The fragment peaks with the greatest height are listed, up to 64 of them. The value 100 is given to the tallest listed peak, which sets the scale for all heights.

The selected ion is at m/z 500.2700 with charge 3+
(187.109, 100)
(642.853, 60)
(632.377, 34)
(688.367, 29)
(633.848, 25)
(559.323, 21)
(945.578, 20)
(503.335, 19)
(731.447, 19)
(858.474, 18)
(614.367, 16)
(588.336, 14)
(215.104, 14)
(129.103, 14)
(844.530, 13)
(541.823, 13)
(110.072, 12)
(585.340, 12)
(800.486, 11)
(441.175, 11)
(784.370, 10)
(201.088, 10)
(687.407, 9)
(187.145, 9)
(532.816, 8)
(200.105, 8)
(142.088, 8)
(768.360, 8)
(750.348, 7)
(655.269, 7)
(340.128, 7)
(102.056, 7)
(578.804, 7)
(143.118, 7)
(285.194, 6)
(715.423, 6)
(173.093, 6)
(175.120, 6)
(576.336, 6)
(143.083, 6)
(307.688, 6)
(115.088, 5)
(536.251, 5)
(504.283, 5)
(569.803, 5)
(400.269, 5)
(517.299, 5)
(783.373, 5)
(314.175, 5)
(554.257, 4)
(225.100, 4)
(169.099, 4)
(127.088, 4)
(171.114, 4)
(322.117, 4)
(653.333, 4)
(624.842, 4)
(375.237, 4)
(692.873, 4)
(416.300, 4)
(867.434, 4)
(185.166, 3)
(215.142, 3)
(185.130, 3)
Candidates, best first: {"DVDSHTLVESIRK": "99%"}
Monoisotopic mass: 1497.7787 Da; Precursor error: +6.3 ppm; Share of listed intensity explained: 64%; Taxon: Acididesulfobacillus acetoxydans; Order not shown by the fragments: D1-V2, I11-K13
What each peak is:
(187.109, 100) = a2
(642.853, 60) = y11++
(632.377, 34) = y5
(688.367, 29) = none
(633.848, 25) = y11-H2O++
(559.323, 21) = none
(945.578, 20) = y8
(503.335, 19) = y4
(731.447, 19) = y6
(858.474, 18) = none
(614.367, 16) = y5-H2O
(588.336, 14) = none
(215.104, 14) = b2
(129.103, 14) = y1-H2O
(844.530, 13) = y7
(541.823, 13) = y9++
(110.072, 12) = imm. H
(585.340, 12) = y10++
(800.486, 11) = none
(441.175, 11) = DSHT internal
(784.370, 10) = none
(201.088, 10) = none
(687.407, 9) = none
(187.145, 9) = TL-CO internal
(532.816, 8) = y9-H2O++
(200.105, 8) = none
(142.088, 8) = none
(768.360, 8) = b7
(750.348, 7) = b7-H2O
(655.269, 7) = b6
(340.128, 7) = DSH internal
(102.056, 7) = imm. E
(578.804, 7) = none
(143.118, 7) = none
(285.194, 6) = none
(715.423, 6) = none
(173.093, 6) = none
(175.120, 6) = none
(576.336, 6) = y10-H2O++
(143.083, 6) = none
(307.688, 6) = y5-H2O++
(115.088, 5) = none
(536.251, 5) = none
(504.283, 5) = none
(569.803, 5) = none
(400.269, 5) = none
(517.299, 5) = none
(783.373, 5) = none
(314.175, 5) = none
(554.257, 4) = none
(225.100, 4) = SH internal
(169.099, 4) = none
(127.088, 4) = none
(171.114, 4) = none
(322.117, 4) = DSH-H2O internal
(653.333, 4) = none
(624.842, 4) = none
(375.237, 4) = none
(692.873, 4) = none
(416.300, 4) = y3
(867.434, 4) = b8
(185.166, 3) = none
(215.142, 3) = TL internal
(185.130, 3) = none
Probably mixed in: AAGLEGVEVR, charge 2, m/z 500.78; its peaks: b2 143.08, y1 175.12, b3 200.11, y5 559.32, y6 688.37, y8 858.47

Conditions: The biological material was derived from Acididesulfobacillus acetoxydans. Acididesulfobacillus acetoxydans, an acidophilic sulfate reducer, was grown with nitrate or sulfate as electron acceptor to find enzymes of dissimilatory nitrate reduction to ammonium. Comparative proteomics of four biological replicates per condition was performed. The sample: strain: DSM 29876; material: cells; medium: anoxic basal medium with glycerol and yeast extract; time: mid-exponential phase; treatment: nitrate as electron acceptor (20 mM nitrate). Proteins were proteolysed with trypsin. Data were collected with HCD fragmentation on Orbitrap Exploris 480.